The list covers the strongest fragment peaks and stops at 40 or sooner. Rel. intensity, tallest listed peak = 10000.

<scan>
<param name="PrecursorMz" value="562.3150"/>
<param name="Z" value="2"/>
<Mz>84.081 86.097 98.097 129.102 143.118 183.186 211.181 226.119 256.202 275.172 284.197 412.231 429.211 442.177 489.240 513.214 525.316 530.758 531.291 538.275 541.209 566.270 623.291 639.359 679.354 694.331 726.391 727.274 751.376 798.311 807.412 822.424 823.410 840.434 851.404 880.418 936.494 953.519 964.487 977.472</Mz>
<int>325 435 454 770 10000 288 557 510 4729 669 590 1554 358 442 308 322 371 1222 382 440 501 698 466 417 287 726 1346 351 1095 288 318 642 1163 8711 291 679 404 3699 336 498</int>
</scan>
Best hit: unidentified
Neutral mass: 1122.615 Da

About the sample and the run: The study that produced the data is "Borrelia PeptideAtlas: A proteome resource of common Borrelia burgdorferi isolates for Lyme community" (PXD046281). The sample analysed here came from Borreliella burgdorferi. Experimental condition: run type: fraction series; strain: B31-5A4; extract: total proteome, high pH reversed-phase fractionation; fraction: fraction 6.